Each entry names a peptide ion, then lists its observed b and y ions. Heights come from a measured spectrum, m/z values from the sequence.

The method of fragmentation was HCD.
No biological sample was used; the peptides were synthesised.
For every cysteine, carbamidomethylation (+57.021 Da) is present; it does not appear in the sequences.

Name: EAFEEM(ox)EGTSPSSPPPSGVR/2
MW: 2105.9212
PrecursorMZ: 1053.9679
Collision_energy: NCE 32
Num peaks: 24
175.119 72 y1
201.087 48 b2
274.187 18 y2
331.209 48 y3
348.155 33 b3
418.241 15 y4
477.198 28 b4
515.294 104 y5
606.241 37 b5
612.346 176 y6
709.399 999 y7
753.276 48 b6
796.431 131 y8
882.319 42 b7
939.340 23 b8
980.516 651 y10
1040.388 28 b9
1067.548 264 y11
1127.420 28 b10
1168.596 69 y12
1225.617 176 y13
1354.660 69 y14
1501.695 31 y15
1630.738 6 y16

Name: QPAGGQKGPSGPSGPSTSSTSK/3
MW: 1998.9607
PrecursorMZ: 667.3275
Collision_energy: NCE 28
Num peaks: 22
226.119 10 b2
234.145 9 y2
397.698 14 y8++
426.209 8 y9++
509.257 12 y5
518.251 55 y11++
546.762 37 y12++
590.278 5 y13++
610.304 6 y6
638.804 12 y14++
667.315 999 y15++
731.363 7 y16++
794.389 48 y8
795.392 14 y17++
823.903 5 y18++
851.411 28 y9
852.413 27 y19++
887.932 43 y20++
938.443 23 y10
1035.495 42 y11
1092.517 24 y12
1179.549 19 y13

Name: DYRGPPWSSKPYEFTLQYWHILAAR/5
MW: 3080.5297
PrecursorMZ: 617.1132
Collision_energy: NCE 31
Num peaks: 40
175.119 251 y1
246.156 76 y2
246.614 71 b4++
279.098 36 b2
295.140 779 b5++
317.193 247 y3
340.714 272 y6++
343.666 398 b6++
430.277 542 y4
433.753 209 y7++
435.199 199 b3
436.706 119 b7++
492.220 999 b4
515.285 335 y8++
543.361 509 y5
579.314 310 y9++
589.273 268 b5
635.856 363 y10++
636.665 64 y15+++
679.363 74 y16+++
680.420 732 y6
686.380 252 y11++
737.385 236 y18+++
759.914 117 y12++
782.365 212 b13++
799.411 155 y19+++
824.436 121 y13++
831.762 72 y20+++
855.899 52 b14++
866.500 507 y7
872.405 191 b7
905.967 72 y14++
922.455 46 b22+++
954.494 477 y15++
959.437 154 b8
1029.563 397 y8
1046.469 118 b9
1105.573 50 y18++
1157.621 223 y9
1174.564 105 b10

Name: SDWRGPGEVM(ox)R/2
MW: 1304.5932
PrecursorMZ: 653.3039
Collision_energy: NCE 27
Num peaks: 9
175.119 51 y1
421.223 22 y3
545.247 23 b4
552.274 999 y9++
704.340 11 y6
761.361 34 y7
885.385 30 b8
984.453 14 b9
1131.489 15 b10

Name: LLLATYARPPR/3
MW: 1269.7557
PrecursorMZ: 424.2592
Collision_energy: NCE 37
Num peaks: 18
175.119 225 y1
227.175 271 b2
263.166 20 y4++
272.172 30 y2
298.685 35 y5++
340.259 5 b3
369.224 400 y3
380.217 69 y6++
430.741 196 y7++
466.259 499 y8++
522.801 999 y9++
525.326 18 y4
579.343 557 y10++
596.363 48 y5
759.426 47 y6
860.474 57 y7
931.511 51 y8
1044.595 4 y9

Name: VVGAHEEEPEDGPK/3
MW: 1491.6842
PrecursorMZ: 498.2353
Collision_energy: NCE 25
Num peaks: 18
199.144 113 b2
244.166 3 y2
301.187 42 y3
321.658 29 y6++
361.677 4 b7++
416.214 10 y4
426.198 10 b8++
545.257 6 y5
583.752 75 y10++
619.270 11 y11++
642.309 52 y6
647.781 999 y12++
697.315 351 y13++
722.347 5 b7
771.352 12 y7
851.389 11 b8
900.395 21 y8
1029.437 19 y9

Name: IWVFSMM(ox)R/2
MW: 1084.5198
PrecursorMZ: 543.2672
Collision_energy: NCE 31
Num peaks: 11
175.119 45 y1
300.171 800 b2
322.154 15 y2
344.151 4 y5++
399.239 69 b3
453.195 38 y3
486.725 11 y7++
540.227 202 y4
687.295 713 y5
786.364 999 y6
972.443 163 y7

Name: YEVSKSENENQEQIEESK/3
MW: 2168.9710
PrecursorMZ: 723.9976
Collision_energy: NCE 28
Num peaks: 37
147.113 38 y1
234.145 180 y2
293.113 851 b2
363.187 102 y3
367.190 9 y6++
392.182 89 b3
479.214 32 b4
492.230 248 y4
495.741 41 y8++
533.738 54 b9++
552.762 39 y9++
590.759 84 b10++
605.314 185 y5
607.309 11 b5
617.283 8 y10++
654.789 108 b11++
674.305 8 y11++
719.310 54 b12++
733.373 247 y6
783.339 43 b13++
823.383 46 b7
839.881 23 b14++
846.390 73 y14++
862.415 353 y7
889.906 394 y15++
904.403 8 b15++
937.426 52 b8
939.440 999 y16++
990.474 111 y8
1003.961 210 y17++
1066.469 76 b9
1104.517 97 y9
1180.512 43 b10
1233.559 11 y10
1308.570 9 b11
1347.602 10 y11
1563.677 8 y13

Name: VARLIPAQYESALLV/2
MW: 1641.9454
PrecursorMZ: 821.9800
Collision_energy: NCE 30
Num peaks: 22
118.086 11 y1
231.170 284 y2
327.214 30 b3
344.254 26 y3
425.269 143 b8++
440.298 57 b4
506.801 307 b9++
553.382 999 b5
571.322 329 b10++
614.838 234 b11++
650.356 342 b12++
706.898 164 b13++
721.472 86 b7
763.440 20 b14++
849.531 476 b8
1012.594 108 b9
1090.578 29 y10
1141.636 106 b10
1228.668 64 b11
1299.706 473 b12
1412.790 340 b13
1525.874 14 b14

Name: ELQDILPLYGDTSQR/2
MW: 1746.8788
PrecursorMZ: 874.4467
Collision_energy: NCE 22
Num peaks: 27
175.119 8 y1
243.134 11 b2
303.178 6 y2
371.193 41 b3
390.210 13 y3
486.219 99 b4
491.257 19 y4
518.757 15 y9++
575.299 16 y10++
599.304 298 b5
606.284 12 y5
663.306 121 y6
712.388 379 b6
753.383 71 y13++
809.440 12 b7
809.925 4 y14++
826.369 73 y7
922.524 27 b8
939.453 18 y8
1036.506 999 y9
1085.588 42 b9
1142.609 7 b10
1149.590 312 y10
1262.674 21 y11
1358.684 1 b12
1377.701 37 y12
1505.759 1 y13

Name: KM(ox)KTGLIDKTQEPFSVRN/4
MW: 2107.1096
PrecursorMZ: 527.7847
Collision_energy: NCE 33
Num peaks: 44
133.061 115 y1
169.098 5 b4+++
238.135 19 y4++
253.144 5 b4++
276.138 67 b2
281.655 8 b5++
289.162 77 y2
311.669 8 y5++
338.197 41 b6++
360.195 631 y6++
378.218 22 b10+++
388.230 162 y3
394.739 68 b7++
404.233 42 b3
420.904 21 b11+++
440.890 18 y11+++
452.252 197 b8++
463.918 71 b12+++
475.262 999 y4
478.584 6 y12+++
496.269 241 b13+++
505.280 17 b4
516.299 35 b9++
545.292 27 b14+++
562.302 22 b5
566.823 42 b10++
603.317 55 y10++
607.326 12 b16+++
622.331 500 y5
630.853 69 b11++
659.359 9 b17+++
660.679 9 y17+++
660.831 112 y11++
675.386 58 b6
695.374 124 b12++
717.373 81 y12++
719.383 676 y6
788.470 16 b7
802.426 12 y14++
848.426 60 y7
852.949 12 y15++
903.497 16 b8
976.485 23 y8
1077.532 28 y9

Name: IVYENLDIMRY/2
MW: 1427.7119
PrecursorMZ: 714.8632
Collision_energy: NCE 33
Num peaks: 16
182.081 47 y1
213.160 434 b2
338.182 80 y2
376.223 44 b3
469.223 116 y3
505.266 20 b4
582.307 284 y4
608.787 17 y9++
619.309 25 b5
697.334 397 y5
732.393 13 b6
810.418 185 y6
924.461 547 y7
1053.503 466 y8
1216.567 999 y9
1315.635 120 y10

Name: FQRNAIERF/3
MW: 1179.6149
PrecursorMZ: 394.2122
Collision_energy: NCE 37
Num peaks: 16
166.086 344 y1
226.119 78 y3++
273.643 71 b4++
276.134 71 b2
322.187 379 y2
432.235 209 b3
451.230 999 y3
453.251 188 y7++
508.275 77 b8++
517.281 516 y8++
546.278 375 b4
564.314 439 y4
617.315 221 b5
635.351 218 y5
730.399 33 b6
749.394 255 y6